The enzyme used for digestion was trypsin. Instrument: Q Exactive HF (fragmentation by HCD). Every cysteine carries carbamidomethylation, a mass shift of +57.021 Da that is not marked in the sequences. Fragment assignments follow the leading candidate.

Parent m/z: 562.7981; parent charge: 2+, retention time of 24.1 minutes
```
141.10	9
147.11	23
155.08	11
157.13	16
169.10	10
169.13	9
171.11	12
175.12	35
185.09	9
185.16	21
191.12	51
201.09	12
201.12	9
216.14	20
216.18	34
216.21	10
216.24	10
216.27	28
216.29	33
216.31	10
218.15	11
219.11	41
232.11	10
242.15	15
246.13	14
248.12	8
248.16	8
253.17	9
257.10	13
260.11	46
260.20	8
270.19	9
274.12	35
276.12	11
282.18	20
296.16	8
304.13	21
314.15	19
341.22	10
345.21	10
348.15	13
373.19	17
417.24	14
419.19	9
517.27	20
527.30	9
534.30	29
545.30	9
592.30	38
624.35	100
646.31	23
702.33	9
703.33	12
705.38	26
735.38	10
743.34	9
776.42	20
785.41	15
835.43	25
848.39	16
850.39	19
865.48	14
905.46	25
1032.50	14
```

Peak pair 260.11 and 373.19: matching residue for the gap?
The residue mass of leucine or isoleucine (L/I) is 113.08, which matches the gap of 113.08.

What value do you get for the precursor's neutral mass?
Taking the proton mass 1.00728 off the m/z and then multiplying by 2 gives 1123.582 Da.

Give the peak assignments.
y1 175.12
y5 527.30
y6 624.35
y8 865.48
b2 260.11
b3 373.19
y7-NH3 735.38
a2 232.11

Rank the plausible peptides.
VCLQPPPASR
Match confidence: 99%
Other candidates: nothing close

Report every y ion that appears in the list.
y1, y5, y6 and y8.

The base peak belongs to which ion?
The identity of the m/z 624.35 peak is y6: the last 6 residues (PPPASR), charge 1+.